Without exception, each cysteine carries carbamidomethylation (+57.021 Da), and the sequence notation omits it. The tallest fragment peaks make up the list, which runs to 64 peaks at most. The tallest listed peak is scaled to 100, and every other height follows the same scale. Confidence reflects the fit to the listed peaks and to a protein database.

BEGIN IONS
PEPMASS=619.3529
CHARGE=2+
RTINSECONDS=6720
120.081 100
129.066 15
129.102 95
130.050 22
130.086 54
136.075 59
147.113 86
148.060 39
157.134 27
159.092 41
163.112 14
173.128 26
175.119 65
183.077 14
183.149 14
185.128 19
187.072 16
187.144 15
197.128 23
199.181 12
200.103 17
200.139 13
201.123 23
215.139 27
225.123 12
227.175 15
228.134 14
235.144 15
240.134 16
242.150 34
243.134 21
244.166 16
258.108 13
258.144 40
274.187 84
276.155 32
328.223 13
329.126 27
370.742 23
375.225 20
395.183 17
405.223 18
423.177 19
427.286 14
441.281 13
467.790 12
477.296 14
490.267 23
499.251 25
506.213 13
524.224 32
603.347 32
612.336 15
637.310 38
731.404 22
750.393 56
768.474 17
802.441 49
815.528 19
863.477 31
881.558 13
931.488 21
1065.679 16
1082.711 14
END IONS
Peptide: [+42.0106]-GWHTILIVEK (80%) / something else (20%)
Peak identities: 147.11 y(1), 276.16 y(2), 375.23 y(3), 815.53 y(7), 423.18 b(3), 524.22 b(4), 637.31 b(5), 750.39 b(6), 863.48 b(7), 129.10 y(1)-18, 130.09 y(1)-17, 258.14 y(2)-18, 467.79 y(8)-18^2, 506.21 b(4)-18, 395.18 a(3), 328.22 int(TIL), 159.09 W immonium

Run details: Sample from Homo sapiens. Experimental condition: strain: MOLM-14; material: cells; genotype: NRAS G12C; extract: multiplexed kinase inhibitor bead enrichment. The digesting enzyme was trypsin. The instrument was Q Exactive HF, and the fragmentation method was HCD.